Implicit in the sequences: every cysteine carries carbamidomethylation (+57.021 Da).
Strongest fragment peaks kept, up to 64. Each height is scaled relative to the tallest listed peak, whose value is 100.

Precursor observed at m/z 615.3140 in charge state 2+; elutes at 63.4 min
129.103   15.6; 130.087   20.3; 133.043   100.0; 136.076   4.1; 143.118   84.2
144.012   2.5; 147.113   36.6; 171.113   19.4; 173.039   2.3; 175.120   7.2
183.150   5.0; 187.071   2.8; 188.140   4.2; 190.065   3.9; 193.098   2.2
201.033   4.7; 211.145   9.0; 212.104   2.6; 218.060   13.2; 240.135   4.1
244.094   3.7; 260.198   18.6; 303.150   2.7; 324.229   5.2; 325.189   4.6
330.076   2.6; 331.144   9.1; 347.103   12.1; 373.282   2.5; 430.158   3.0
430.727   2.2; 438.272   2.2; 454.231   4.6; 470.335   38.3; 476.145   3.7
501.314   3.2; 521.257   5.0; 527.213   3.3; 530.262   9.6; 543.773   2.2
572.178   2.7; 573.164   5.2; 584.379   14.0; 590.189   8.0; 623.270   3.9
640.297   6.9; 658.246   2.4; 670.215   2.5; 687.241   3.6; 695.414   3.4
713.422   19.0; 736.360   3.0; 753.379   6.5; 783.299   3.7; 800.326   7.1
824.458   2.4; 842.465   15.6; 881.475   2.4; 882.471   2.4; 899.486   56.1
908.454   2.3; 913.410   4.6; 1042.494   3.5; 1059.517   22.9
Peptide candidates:
  GLCGEENPLIK, 0.99
Modifications: only the fixed ones | Precursor error: +1.0 ppm | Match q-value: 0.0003 | Measured neutral mass: 1228.613 Da | Order not shown by the fragments: G1-L2
Identified fragments:
| m/z | ion |
|---|---|
| 129.10 | y1-H2O+ |
| 130.09 | y1-NH3+ |
| 133.04 | immonium C(cam) |
| 143.12 | a2+ |
| 147.11 | y1+ |
| 171.11 | b2+ |
| 183.15 | int(PL-CO) |
| 187.07 | int(GE) |
| 190.07 | int(CG-CO) |
| 211.15 | int(PL) |
| 212.10 | int(NP) |
| 218.06 | int(CG) |
| 244.09 | int(EN) |
| 260.20 | y2+ |
| 303.15 | a3+ |
| 324.23 | int(PLI) |
| 325.19 | int(NPL) |
| 331.14 | b3+ |
| 347.10 | int(CGE) |
| 373.28 | y3+ |
| 430.16 | int(GEEN) |
| 438.27 | int(NPLI) |
| 454.23 | int(ENPL) |
| 470.34 | y4+ |
| 476.15 | int(CGEE) |
| 521.26 | y9-H2O++ |
| 530.26 | y9++ |
| 584.38 | y5+ |
| 695.41 | y6-H2O+ |
| 713.42 | y6+ |
| 824.46 | y7-H2O+ |
| 842.47 | y7+ |
| 881.48 | y8-H2O+ |
| 882.47 | y8-H2O+ isotope |
| 899.49 | y8+ |
| 1042.49 | y9-NH3+ |
| 1059.52 | y9+ |

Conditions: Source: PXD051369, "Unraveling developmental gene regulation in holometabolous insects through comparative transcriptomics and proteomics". The biological material was derived from Bombyx mori. Conditions of this sample: material: whole animal; time: pupa, day 3 post-pupation; stage: pupa. The digest was prepared with trypsin. Fragmentation was carried out by HCD, with Orbitrap Exploris 480 as the instrument.